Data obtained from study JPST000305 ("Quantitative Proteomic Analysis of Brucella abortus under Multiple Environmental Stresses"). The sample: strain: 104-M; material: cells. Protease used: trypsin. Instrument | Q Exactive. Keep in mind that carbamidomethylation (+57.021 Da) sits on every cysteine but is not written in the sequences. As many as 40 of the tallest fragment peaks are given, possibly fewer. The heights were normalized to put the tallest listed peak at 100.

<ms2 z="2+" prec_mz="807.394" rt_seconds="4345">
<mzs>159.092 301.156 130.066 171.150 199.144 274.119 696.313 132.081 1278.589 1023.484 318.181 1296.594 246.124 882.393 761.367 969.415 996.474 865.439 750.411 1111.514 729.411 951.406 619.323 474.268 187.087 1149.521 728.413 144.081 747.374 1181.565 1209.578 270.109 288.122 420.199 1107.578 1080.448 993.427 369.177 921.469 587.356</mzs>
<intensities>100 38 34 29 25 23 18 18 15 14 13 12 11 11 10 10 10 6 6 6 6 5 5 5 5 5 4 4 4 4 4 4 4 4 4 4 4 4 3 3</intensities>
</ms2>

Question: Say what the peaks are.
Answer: y2 318.181, b2 199.144, b6 619.323, b7 747.374, b9 1023.484, b10 1209.578, b11 1296.594, b6-H2O++ 301.156, b11-H2O 1278.589, a2 171.150, internal-WS-CO 246.124, internal-WS 274.119, internal-PGHQ 420.199, internal-PGHQFE 696.313, immonium W 159.092

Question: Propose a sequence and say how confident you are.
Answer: VVEPGHQFEWSWL
Reliability: confident
Not ruled out: none

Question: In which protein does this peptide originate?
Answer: ManA, mannose-6-phosphate isomerase (manA, Q57EJ1), residues 240 to 252.